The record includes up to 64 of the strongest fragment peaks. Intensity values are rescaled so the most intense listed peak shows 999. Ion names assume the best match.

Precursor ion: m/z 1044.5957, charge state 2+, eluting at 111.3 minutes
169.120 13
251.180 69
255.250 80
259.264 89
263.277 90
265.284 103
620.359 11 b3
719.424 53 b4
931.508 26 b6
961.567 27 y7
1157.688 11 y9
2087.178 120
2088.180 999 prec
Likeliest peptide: [TMTpro]-SVEVPDPVPAGEVGK[TMTpro], fairly high
Mods: a TMTpro tag on the N-terminus and a TMTpro tag on K15; Mass error: +0.4 ppm; Bonds covered: 4 of 14; From protein: Protein-glutamine gamma-glutamyltransferase 2 (Tgm2, G3GXZ0); Residues: 634-648; Protein's organism: Cricetulus griseus; Precursor neutral mass: 2087.177 Da; Stretches of unproven order: S1-E3, P5-D6, P7-V8, P9-K15

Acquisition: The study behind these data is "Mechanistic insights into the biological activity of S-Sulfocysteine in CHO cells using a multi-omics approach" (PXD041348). The sample was obtained from Cricetulus griseus. Recorded for this sample: run type: fraction series; strain: CHO-K1 GS; material: cells; extract: tryptic peptides, high pH reversed-phase fraction; fraction: fraction 2. Cleaved with trypsin. Acquisition was done on timsTOF Pro.